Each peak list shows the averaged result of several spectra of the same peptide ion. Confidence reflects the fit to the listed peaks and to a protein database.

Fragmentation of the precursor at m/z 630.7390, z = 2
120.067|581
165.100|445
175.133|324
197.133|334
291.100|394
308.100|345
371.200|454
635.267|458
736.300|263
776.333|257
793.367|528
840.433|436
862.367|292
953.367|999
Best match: FC[Carbamidomethyl]C[Carbamidomethyl]GTC[Carbamidomethyl]HYR - secure
PTMs: carbamidomethylation on C2, carbamidomethylation on C3 and carbamidomethylation on C6
Molecular formula: C51H73N17O15S3
Calculated mass: 1259.4634 Da
Share of listed intensity explained: 47%
Labelled peaks: 953.367 is y7, 793.367 is y6, 635.267 is y4, 308.100 is b2, 736.300 is y5, 776.333 is y6-NH3

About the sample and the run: Species of origin: Rattus norvegicus. Acquired with CID fragmentation.